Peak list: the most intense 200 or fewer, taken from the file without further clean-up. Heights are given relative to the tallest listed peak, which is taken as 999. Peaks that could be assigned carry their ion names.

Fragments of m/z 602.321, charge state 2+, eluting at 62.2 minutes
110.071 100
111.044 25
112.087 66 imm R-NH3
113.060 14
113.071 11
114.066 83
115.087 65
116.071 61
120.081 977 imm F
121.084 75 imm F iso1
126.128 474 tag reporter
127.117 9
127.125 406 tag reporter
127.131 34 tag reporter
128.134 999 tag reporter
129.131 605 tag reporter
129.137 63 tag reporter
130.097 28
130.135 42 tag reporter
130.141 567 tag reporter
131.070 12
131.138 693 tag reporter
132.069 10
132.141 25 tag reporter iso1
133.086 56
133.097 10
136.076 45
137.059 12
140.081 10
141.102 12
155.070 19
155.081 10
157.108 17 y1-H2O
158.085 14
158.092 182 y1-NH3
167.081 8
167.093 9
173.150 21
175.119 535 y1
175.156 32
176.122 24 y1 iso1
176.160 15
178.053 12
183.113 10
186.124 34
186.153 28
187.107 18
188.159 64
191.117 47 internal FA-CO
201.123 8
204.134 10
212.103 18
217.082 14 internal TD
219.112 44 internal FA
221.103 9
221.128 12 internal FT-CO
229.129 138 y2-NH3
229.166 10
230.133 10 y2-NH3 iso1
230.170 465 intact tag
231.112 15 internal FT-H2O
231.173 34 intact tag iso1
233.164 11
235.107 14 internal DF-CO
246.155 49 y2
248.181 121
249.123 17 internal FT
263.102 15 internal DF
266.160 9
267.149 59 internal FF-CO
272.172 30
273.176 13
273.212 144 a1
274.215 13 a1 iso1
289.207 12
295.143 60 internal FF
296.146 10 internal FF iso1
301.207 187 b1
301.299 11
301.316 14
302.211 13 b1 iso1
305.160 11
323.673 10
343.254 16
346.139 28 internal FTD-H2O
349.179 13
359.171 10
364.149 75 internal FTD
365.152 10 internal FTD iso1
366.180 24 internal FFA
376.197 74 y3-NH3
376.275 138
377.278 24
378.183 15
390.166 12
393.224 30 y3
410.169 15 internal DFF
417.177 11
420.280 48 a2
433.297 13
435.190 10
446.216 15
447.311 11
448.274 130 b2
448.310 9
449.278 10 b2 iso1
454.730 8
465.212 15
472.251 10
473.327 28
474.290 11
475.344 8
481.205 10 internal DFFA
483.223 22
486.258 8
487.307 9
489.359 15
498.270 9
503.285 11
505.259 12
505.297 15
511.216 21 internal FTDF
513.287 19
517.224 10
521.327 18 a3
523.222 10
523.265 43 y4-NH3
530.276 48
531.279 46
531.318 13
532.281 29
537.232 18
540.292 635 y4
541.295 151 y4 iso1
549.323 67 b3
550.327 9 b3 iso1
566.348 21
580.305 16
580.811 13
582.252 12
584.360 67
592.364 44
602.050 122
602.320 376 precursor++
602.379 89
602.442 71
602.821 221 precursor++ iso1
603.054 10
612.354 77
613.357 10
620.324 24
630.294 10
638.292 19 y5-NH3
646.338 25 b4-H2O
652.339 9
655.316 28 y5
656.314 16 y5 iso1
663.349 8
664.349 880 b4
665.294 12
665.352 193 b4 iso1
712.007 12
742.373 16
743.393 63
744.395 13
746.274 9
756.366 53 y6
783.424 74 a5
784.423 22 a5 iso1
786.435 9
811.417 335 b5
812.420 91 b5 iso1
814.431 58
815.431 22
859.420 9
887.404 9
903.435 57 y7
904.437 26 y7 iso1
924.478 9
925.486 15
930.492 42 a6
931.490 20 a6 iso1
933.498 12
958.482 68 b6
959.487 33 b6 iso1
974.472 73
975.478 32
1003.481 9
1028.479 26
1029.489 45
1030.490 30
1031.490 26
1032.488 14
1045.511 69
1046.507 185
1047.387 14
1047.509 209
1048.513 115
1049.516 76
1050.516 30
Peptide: [+229.1629]-AFTDFFAR
Confidence in the match: 0.99
Close rivals: none found
Molecular formula: C55[13C]4H83N12[15N]O14
Monoisotopic mass: 1202.6287 Da
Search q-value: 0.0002
Order not fixed by the main ion series: none

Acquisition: For digestion, trypsin was used.